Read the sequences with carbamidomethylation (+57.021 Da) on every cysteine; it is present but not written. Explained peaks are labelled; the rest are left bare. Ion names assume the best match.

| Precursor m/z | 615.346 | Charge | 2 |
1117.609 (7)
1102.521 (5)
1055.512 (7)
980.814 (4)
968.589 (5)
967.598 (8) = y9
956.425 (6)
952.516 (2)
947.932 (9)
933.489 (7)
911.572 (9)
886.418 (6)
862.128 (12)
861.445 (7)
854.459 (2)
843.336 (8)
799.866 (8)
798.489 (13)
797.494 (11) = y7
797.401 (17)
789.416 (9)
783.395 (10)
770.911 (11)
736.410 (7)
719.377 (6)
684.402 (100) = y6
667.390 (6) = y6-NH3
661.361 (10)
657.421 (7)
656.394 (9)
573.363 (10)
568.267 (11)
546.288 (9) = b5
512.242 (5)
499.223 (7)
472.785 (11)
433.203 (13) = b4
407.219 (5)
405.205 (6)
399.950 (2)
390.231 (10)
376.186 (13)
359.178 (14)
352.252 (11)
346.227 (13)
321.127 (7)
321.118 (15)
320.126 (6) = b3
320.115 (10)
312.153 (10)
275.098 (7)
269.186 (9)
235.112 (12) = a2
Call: DFGLIPEIIGR [90%]
Matched intensity: 30%
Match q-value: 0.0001
Protein match: ATP-dependent Clp protease ATP-binding subunit ClpX (clpX, A0A1J7BT48)
Location: 289-299
Measured neutral mass: 1228.677 Da
Order not shown by the fragments: D1-F2, P6-R11

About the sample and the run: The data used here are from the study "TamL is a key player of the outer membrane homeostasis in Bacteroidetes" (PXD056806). In terms of species, the sample is from Flavobacterium johnsoniae. Experimental condition: medium: CYE medium. The digest was prepared with trypsin. Data acquired on timsTOF Pro.